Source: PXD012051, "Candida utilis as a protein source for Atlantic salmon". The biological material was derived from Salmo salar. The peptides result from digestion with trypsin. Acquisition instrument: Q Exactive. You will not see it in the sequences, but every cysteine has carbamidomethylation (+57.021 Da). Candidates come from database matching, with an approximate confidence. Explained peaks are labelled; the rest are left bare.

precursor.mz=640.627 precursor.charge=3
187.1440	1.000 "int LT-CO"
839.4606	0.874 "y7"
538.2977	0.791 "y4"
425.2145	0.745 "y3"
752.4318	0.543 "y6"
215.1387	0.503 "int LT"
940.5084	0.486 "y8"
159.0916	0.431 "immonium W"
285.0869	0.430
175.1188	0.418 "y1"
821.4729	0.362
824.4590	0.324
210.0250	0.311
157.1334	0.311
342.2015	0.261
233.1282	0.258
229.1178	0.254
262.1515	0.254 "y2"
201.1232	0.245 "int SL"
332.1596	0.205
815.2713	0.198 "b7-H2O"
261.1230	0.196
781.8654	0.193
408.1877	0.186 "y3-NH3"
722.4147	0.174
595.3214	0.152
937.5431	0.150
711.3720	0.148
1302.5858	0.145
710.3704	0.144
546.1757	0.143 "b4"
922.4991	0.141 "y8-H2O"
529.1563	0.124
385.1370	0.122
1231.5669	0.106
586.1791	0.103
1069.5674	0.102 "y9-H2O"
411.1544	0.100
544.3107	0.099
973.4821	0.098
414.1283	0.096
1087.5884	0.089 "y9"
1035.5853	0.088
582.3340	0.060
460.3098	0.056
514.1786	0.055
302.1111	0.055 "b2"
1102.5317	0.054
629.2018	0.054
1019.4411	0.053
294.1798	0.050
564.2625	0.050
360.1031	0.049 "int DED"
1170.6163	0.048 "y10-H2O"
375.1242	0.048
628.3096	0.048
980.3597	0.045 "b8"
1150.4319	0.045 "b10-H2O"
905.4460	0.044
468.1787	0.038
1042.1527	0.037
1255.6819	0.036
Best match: WDEDGETFTSLTLYSR
Assignment confidence: 0.99
Lower-ranked matches: none close
Chemical formula: C85H122N20O31; Bonds covered: 10 of 15; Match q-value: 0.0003; Protein: Apolipoprotein M (LOC123727780, A0ABM3D219); Residues: 144-159; Taxon: Salmo salar; Neutral mass: 1918.859 Da; Order not shown by the fragments: W1-D2, E3-D4, G5-T7, L11-T12